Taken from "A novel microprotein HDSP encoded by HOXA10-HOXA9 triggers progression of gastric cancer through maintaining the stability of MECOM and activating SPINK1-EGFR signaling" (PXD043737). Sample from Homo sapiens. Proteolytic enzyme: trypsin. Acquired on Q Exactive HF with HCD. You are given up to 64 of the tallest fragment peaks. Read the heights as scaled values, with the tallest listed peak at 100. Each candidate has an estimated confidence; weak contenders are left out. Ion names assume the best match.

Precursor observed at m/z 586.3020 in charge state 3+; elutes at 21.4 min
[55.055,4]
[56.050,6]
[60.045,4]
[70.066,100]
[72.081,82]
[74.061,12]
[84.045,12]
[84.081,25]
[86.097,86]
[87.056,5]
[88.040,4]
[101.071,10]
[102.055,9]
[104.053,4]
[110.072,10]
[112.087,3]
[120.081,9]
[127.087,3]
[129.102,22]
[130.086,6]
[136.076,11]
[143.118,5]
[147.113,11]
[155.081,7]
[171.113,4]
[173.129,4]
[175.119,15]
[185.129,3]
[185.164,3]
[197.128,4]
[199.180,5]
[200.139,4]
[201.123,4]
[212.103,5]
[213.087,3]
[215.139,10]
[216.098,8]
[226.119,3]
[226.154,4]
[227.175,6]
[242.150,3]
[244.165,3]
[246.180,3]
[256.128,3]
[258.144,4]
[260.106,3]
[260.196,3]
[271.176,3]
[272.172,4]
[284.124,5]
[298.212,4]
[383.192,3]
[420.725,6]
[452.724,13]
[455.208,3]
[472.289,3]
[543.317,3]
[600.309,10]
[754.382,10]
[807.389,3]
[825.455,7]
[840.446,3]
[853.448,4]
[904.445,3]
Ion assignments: 147.113 y1, 74.061 y1(2+), 246.180 y2, 807.389 y7, 904.445 y8, 452.724 y8(2+), 600.309 b6, 754.382 b8, 853.448 b9, 129.102 y1-18, 130.086 y1-17, 840.446 y8-64, 420.725 y8-64(2+), 825.455 a9, 127.087 internal GP-28, 155.081 internal GP, 197.128 internal VP, 212.103 internal GPG, 284.124 internal PGE, 383.192 internal VPGE, 70.066 Imm-P, 72.081 Imm-V, 84.045 Imm-E-18, 84.081 Imm-K-17, 102.055 Imm-E, 104.053 Imm-M, 112.087 Imm-R-17
Candidate sequences:
#1 RTEGVGPGVPGEVEM[Oxidation]VK (confidence 0.90)
Elemental formula: C74H125N21O26S
Theoretical neutral mass: 1755.8825 Da
Backbone bonds with an ion: 6 of 16
From protein: Mitogen-activated protein kinase 3 (MAPK3, P27361)
Neutral mass: 1755.884 Da
Order not fixed by the main ion series: R1-G6, P7-G8, G11-M15